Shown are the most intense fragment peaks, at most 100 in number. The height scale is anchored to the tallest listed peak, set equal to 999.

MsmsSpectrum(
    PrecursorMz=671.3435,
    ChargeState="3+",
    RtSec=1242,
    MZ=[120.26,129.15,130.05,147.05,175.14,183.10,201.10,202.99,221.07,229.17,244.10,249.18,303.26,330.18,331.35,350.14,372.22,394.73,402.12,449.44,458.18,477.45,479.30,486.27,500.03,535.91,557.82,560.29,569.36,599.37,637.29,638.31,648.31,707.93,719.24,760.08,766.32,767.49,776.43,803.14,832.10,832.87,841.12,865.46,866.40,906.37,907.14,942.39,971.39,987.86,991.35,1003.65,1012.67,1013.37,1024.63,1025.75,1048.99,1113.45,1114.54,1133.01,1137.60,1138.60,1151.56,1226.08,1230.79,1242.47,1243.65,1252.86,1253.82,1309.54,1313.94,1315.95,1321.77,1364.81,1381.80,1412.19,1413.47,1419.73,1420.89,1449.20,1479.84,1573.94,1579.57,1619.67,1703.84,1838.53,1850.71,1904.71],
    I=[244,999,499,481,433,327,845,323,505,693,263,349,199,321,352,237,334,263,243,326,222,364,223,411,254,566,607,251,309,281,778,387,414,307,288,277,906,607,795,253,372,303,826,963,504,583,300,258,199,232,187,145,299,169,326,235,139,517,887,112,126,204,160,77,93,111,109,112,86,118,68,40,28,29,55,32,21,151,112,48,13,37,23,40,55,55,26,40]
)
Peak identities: {"129.15": "y1-H2O", "201.10": "b2", "841.12": "y15 2+", "776.43": "y14 2+", "906.37": "y16 2+", "147.05": "y1", "477.45": "y8 2+", "372.22": "y3", "183.10": "b2-H2O", "1024.63": "y9", "569.36": "y10 2+", "719.24": "y13 2+", "599.37": "y5", "760.08": "b7", "244.10": "y2", "942.39": "y17 2+", "1025.75": "y9 M+1", "971.39": "b9-NH3", "1419.73": "y13-H2O", "1137.60": "y10", "1252.86": "y11", "1420.89": "y13-H2O M+1", "1253.82": "y11 M+1", "1413.47": "b13"}
Ranked matches:
1. [Acetyl]-SAMENGQDLAEQPVKKPK (99%)
Chemical formula: C85H142N24O30S | Theoretical neutral mass: 2011.0044 Da | Error: +2.1 ppm | Cleavages seen: 13 of 17 | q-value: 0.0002 | Measured neutral mass: 2011.009 Da

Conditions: Organism of origin: Xenopus laevis. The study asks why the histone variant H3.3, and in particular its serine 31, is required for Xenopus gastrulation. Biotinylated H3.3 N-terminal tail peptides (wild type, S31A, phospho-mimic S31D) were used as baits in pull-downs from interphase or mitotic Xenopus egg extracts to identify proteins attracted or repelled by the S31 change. Recorded for this sample: material: egg extract; extract: biotinylated H3.3 N-terminal tail peptide pull-down, streptavidin beads. Digestion enzyme: trypsin. Setup: Orbitrap Fusion, HCD. Expect fragment mass errors of up to 0.5 m/z.